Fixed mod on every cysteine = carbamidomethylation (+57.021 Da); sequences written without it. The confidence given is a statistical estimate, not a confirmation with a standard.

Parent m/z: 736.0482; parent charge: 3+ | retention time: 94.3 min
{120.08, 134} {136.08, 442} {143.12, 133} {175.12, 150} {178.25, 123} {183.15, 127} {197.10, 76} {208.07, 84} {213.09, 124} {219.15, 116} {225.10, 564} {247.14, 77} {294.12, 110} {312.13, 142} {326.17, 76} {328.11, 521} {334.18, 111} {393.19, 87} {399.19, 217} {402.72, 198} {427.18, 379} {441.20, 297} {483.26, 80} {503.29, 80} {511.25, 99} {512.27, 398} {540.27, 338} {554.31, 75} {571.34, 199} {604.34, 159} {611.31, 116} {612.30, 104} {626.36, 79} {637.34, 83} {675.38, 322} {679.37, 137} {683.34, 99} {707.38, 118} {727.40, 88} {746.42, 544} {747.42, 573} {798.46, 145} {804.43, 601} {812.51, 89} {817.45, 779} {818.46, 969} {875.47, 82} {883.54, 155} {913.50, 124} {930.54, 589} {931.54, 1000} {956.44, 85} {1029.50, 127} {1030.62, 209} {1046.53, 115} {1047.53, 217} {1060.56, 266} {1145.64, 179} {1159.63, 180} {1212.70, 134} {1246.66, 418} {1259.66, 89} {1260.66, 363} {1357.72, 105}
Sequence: GLYIFSHASALGNAPADNLFK
Confidence: fairly confident
Modified residues: none
Explained intensity: 16%
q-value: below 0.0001
Interpreted peaks: imm F = 120.08 | imm Y = 136.08 | a2 = 143.12 | b3 = 334.18 | y7^2 = 402.72 | y6 = 707.38 | y7 = 804.43 | y8 = 875.47 | y10 = 1046.53 | b10 = 1047.53 | y11 = 1159.63
Likely co-fragmented peptide: LPDDVLAAATSLAGR [z=2] - y1 = 175.12 | b3 = 326.17 | b4 = 441.20 | y5 = 503.29 | b5 = 540.27 | y6 = 604.34 | y7 = 675.38 | y8 = 746.42 | y9 = 817.45 | y10 = 930.54 | y13 = 1259.66

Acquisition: The sample comes from Moorella thermoacetica ATCC 39073. The sample: strain: ATCC 39073. The digesting enzyme was trypsin. The mass spectrometer used was Orbitrap Fusion Lumos, with HCD as the fragmentation method.